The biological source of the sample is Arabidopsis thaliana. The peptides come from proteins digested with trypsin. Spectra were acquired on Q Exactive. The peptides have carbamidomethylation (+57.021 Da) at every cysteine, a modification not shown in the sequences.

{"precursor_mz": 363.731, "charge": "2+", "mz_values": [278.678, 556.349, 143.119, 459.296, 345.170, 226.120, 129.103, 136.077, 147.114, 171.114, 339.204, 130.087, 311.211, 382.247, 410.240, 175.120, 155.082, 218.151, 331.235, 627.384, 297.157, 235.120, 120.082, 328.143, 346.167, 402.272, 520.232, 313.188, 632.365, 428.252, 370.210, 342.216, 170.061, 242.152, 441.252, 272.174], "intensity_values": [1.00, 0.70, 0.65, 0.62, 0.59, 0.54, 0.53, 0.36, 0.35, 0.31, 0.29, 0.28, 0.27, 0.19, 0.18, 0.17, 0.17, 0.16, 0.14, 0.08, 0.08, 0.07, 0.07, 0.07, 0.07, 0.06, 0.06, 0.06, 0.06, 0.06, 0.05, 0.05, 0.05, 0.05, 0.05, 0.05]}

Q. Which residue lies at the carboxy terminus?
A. K, that is, lysine.

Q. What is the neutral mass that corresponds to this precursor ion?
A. 725.447 Da. Working: subtract the proton mass 1.00728 from the m/z, then multiply by 2.

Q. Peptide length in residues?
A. Its length is 8 residues.

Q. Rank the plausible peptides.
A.
  VAPGALAK | almost certain

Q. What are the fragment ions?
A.
  278.678 y6(2+)
  556.349 y6
  143.119 a2
  459.296 y5
  226.120 int(APG)
  129.103 y1-H2O
  147.114 y1
  171.114 b2
  339.204 int(PGAL)
  130.087 y1-NH3
  410.240 int(PGALA)
  155.082 int(PG)
  218.151 y2
  331.235 y3
  627.384 y7
  297.157 int(APGA)
  402.272 y4
  313.188 int(GALA)
  242.152 int(GAL)

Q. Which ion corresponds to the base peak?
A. Identity of m/z 278.678: y6(2+) - the last 6 residues (PGALAK), charge 2+.

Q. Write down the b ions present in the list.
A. b2.